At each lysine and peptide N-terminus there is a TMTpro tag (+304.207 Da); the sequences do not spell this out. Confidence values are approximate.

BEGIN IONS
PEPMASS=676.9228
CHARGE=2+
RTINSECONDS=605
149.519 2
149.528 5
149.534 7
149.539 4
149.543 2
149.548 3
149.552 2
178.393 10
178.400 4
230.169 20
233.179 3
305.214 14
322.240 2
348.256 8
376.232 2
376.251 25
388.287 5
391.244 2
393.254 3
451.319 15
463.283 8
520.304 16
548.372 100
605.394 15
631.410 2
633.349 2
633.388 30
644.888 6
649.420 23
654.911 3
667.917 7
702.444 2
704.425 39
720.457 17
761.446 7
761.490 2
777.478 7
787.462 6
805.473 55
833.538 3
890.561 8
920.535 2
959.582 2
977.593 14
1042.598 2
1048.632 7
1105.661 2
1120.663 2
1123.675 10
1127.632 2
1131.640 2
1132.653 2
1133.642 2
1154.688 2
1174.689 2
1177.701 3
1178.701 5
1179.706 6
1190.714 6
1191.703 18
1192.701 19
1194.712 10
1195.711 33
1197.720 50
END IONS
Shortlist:
  ASGIATPK, probability 99%
PTMs: only the fixed ones; Monoisotopic mass: 1351.8320 Da; Mass error: -0.7 ppm; Explained intensity: 59%; Cleavages seen: 7 of 7; Protein: 5-aminolevulinate synthase, mitochondrial (HEM1, P09950); Residues the ladder does not order: none
Peak labels:
548.372: y2
805.473: b6
704.425: b5
633.388: b4
376.251: b1
649.420: y3
720.457: y4
520.304: b3
451.319: y1
605.394: a4
305.214: whole tag
977.593: y7
463.283: b2
348.256: a1
890.561: y6
667.917: parent-H2O^2
777.478: a6
787.462: b6-H2O
833.538: y5
702.444: y4-H2O
959.582: y7-H2O
631.410: y3-H2O

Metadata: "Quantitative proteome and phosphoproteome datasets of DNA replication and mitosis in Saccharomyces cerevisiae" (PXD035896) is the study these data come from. The sample was sourced from Saccharomyces cerevisiae. Conditions of this sample: strain: W303; material: cells; genotype: wild type; medium: YEPD (yeast extract, peptone, glucose); method: TMT isobaric labelling. The proteins had been digested by trypsin. Peptides were fragmented with HCD.